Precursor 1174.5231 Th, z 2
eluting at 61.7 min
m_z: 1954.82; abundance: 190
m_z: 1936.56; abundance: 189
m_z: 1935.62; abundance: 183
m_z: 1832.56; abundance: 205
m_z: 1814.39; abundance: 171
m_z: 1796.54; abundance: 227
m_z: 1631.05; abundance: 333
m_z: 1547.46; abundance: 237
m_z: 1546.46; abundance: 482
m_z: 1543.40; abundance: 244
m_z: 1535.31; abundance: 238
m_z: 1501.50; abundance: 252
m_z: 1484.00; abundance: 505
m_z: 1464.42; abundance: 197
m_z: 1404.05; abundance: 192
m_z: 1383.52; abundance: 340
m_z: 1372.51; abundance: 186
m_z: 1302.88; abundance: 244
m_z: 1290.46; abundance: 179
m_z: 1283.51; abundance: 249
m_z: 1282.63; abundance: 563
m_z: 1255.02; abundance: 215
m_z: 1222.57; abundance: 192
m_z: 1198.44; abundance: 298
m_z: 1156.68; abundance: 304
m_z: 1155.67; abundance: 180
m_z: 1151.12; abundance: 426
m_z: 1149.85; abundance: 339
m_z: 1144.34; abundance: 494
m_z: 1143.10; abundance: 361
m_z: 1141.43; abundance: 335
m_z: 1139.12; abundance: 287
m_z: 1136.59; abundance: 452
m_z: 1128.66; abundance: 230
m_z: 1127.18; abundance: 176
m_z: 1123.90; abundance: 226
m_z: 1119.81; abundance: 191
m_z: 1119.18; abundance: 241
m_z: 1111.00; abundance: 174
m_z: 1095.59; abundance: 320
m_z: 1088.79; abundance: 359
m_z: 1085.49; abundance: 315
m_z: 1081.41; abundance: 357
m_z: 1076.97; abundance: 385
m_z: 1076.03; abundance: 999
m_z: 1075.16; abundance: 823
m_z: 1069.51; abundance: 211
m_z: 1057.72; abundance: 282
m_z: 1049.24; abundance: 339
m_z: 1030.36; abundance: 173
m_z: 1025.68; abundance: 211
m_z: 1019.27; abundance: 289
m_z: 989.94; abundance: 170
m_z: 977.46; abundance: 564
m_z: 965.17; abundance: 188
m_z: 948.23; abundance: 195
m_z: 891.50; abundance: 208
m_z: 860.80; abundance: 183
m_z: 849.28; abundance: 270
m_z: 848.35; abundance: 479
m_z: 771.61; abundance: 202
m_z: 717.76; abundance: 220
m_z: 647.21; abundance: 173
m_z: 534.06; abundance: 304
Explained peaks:
534.06  y6
647.21  y7
848.35  y9
849.28  y9 M+1
948.23  b9-NH3
965.17  b9
977.46  y10
1030.36  y11-H2O
1081.41  y21^2+
1282.63  y13
1283.51  y13 M+1
1383.52  y14
1546.46  y15
1547.46  y15 M+1
1796.54  b17-H2O
1954.82  b19-H2O
Ranked matches:
  VSINDSGEYTCMAENSIGTAASK 90%
Mods: none; Elemental formula: C95H154N26O39S2; Precursor error: +0.4 ppm; Bonds covered: 8 of 22; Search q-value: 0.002; Order taken from the database: V1-S2, I3-E8, C11-A13, N15-S16, G18-K23

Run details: The digestion used trypsin. The experiment used CID for fragmentation. MS2 resolution: low (0.5 m/z tolerance).